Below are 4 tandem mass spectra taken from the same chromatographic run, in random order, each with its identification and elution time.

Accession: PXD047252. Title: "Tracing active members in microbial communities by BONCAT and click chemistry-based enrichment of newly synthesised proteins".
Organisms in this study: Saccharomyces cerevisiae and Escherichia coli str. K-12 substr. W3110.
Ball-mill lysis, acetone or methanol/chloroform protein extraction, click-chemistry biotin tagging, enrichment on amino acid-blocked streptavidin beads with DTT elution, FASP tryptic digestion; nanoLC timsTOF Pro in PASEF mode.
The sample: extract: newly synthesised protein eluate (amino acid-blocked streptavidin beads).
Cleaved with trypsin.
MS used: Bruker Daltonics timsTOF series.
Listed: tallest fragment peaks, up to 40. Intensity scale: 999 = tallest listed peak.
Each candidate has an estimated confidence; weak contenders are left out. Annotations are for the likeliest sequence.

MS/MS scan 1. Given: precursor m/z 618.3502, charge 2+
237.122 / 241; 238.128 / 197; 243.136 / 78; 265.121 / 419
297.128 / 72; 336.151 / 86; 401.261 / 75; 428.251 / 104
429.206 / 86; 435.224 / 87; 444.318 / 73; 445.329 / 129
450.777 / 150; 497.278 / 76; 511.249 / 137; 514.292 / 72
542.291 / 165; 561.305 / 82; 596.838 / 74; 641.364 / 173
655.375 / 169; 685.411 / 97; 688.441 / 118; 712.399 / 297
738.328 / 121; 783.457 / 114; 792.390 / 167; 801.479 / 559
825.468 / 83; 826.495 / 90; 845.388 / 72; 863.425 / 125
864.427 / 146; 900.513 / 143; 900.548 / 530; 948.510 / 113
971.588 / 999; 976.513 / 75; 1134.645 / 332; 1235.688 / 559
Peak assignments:
y4	444.318
y7 +NKD	801.479
y8 +V	900.548
y8^2	450.777
y9 +A	971.588
y10 +Y	1134.645
b2 +TY	265.121
b3 +A	336.151
b4 +V	435.224
b7 +NKD	792.390
b8 +A	863.425
b9 +I	976.513
y7-H2O	783.457
a2	237.122
a9	948.510
int. KDAI	428.251
int. NKDA	429.206
Possible peptides: {"TYAVNKDAIIK": "high, 99%"}
Elution time: 26.4 minutes

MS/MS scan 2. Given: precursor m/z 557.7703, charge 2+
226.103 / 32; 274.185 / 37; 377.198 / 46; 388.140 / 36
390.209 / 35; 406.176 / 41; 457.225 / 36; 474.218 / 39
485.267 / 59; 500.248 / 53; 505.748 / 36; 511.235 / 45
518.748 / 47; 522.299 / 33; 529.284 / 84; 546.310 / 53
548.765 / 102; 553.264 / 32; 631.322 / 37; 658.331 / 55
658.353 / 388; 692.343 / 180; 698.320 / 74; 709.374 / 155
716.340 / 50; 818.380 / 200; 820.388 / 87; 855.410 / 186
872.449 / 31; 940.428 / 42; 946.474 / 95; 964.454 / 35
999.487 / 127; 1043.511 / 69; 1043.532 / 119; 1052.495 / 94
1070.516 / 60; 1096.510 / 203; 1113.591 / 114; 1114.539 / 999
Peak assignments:
y5	546.310
y6 +Y	709.374
y7 +Y	872.449
b3 +NQY	406.176
b8	940.428
y5-NH3	529.284
y6-NH3	692.343
y7-NH3	855.410
parent-H2O^2	548.765
parent	1114.539
Possible peptides: {"NQYYGTGRR": "high, 99%"}
Elution time: 13.7 minutes

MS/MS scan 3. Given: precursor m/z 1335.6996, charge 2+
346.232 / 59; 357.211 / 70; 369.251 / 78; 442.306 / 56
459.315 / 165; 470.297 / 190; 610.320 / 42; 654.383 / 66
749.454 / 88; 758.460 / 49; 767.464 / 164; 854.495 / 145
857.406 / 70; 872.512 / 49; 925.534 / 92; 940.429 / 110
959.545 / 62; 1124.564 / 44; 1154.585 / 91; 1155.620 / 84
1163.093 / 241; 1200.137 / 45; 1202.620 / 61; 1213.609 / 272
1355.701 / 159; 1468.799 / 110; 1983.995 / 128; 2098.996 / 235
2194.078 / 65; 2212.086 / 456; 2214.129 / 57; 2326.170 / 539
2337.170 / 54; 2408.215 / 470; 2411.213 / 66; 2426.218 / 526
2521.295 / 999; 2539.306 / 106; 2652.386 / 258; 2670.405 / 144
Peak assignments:
y3 +TLL	346.232
y4 +I	459.315
y7 +ADL	758.460
y8 +N	872.512
y9 +S	959.545
y11 +DQ	1202.620
b4	369.251
b5 +T	470.297
b7 +PS	654.383
b8 +I	767.464
b9 +S	854.495
b10 +A	925.534
b12 +TE	1155.620
b14 +EA	1355.701
b15 +L	1468.799
b20	1983.995
b21 +D	2098.996
b22 +L	2212.086
b24 +IT	2426.218
b25 +L	2539.306
b8-H2O	749.454
b22-H2O	2194.078
b24-H2O	2408.215
b25-H2O	2521.295
parent	2670.405
Possible peptides: {"ALIATPSISATEEALDQSNADLITLL": "high, 99%"}
Elution time: 64.6 minutes

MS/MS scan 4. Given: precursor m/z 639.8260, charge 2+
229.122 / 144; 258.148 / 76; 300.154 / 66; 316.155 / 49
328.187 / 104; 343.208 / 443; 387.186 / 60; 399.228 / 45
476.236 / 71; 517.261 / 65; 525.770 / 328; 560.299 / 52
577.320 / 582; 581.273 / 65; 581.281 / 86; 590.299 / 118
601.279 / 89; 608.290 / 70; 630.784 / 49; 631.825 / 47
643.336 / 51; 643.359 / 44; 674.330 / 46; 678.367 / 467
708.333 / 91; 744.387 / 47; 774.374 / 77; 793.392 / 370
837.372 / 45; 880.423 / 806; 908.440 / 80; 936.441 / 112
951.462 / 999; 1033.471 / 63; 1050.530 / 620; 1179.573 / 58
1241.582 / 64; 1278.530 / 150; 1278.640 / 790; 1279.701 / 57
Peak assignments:
y3 +PAR	343.208
y5 +PH	577.320
y6 +T	678.367
y7 +D	793.392
y8 +S	880.423
y9 +A	951.462
y9^2	476.236
y10 +V	1050.530
y10^2	525.770
y11 +E	1179.573
y11^2	590.299
b2 +VE	229.122
b3 +V	328.187
b4 +A	399.228
b6 +SD	601.279
b9 +TPH	936.441
y5-NH3	560.299
y11-H2O^2	581.281
parent	1278.640
int. EVA	300.154
int. EVAS	387.186
Possible peptides: {"VEVASDTPHPAR": "high, 99%"}
Elution time: 20.3 minutes